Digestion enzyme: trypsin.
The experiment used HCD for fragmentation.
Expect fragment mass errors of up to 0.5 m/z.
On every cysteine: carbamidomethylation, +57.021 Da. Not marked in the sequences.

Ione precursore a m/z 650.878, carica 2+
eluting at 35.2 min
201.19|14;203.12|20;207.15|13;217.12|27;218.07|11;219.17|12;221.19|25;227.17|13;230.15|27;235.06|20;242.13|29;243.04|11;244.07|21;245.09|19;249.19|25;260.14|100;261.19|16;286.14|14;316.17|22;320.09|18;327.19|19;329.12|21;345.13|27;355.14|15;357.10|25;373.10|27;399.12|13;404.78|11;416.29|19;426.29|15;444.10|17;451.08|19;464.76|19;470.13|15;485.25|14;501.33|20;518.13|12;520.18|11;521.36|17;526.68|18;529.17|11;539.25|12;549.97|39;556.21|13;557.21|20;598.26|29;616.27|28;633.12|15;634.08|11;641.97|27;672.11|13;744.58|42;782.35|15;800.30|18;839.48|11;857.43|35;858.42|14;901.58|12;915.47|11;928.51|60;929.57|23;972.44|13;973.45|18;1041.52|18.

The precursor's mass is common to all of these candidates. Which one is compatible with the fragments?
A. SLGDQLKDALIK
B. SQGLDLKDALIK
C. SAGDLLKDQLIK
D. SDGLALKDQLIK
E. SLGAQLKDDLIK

D
How many b and y ions match? 11 for A, 11 for B, 13 for C, 15 for D and 9 for E.

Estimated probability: 99%
Peaks accounted for: {"260.14": "y2", "928.51": "y8", "744.58": "y6", "549.97": "y10 2+", "857.43": "y7", "242.13": "y2-H2O or b3-H2O", "598.26": "y5-H2O or y11-H2O 2+", "616.27": "y5", "345.13": "a4", "373.10": "b4 or y3", "641.97": "p-H2O 2+", "929.57": "y8 M+1", "557.21": "b6", "203.12": "b2", "501.33": "y4", "464.76": "y8 2+ or b9 2+", "800.30": "b8", "1041.52": "b10 or y9", "444.10": "b5", "521.36": "y9 2+ or b10 2+", "782.35": "b8-H2O", "355.14": "b4-H2O or y3-H2O", "858.42": "y7 M+1", "539.25": "b6-H2O", "839.48": "y7-H2O"}